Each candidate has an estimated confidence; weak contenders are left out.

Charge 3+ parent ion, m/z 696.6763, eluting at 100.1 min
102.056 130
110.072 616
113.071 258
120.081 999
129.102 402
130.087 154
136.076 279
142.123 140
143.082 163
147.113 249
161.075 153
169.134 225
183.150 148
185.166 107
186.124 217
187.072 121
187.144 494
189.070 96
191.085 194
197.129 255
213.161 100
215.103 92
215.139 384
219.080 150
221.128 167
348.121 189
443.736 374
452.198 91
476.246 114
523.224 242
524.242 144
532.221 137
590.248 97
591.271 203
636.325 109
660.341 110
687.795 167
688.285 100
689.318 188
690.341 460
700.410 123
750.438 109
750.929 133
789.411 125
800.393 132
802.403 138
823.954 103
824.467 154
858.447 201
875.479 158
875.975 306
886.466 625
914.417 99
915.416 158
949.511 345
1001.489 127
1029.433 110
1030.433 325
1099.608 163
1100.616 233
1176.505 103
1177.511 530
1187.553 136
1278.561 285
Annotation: y_1 +K = 147.11, y_4 +NSQ = 476.25, y_5 +D = 591.27, y_6 +V = 690.34, y_7 +V = 789.41, y_8 +P = 886.47, y_8^2 = 443.74, y_9 +D = 1001.49, y_11 +DA = 1187.55, b_2 +SM = 219.08, b_3 +E = 348.12, b_5 +IE = 590.25, b_6 +V = 689.32, b_7 +L = 802.40, y_1-H2O = 129.10, y_1-NH3 = 130.09, a_2 = 191.09, imm(E) = 102.06
ID: SMEIEVLVDADPVVDNSQK, confident
Formula: C88H146N22O34S
Monoisotopic mass: 2087.0093 Da
Bonds covered: 13 of 18
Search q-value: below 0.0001
Organism: Mus musculus
Neutral mass: 2087.007 Da
Residues whose order the peaks leave open: S1-M2, I4-E5, D9-A10, N16-Q18
Likely also present: ITFDDYIACCVK, 2+, precursor 695.82. Ions: b_2 = 215.14, y_4 = 452.20, y_6 = 636.33, y_8 = 914.42, y_9 = 1029.43, y_10 = 1176.51

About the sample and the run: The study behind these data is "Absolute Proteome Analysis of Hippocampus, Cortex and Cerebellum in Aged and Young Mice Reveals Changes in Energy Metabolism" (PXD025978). The sample is from Mus musculus. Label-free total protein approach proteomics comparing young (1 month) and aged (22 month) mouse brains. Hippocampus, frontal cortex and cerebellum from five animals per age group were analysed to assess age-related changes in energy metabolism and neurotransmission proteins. Conditions of this sample: strain: C57BL/10J; extract: SDS lysate, MED FASP LysC and trypsin digest. Proteins were cut into peptides with trypsin. Peptides were fragmented with HCD and the spectra were recorded on Q Exactive HF.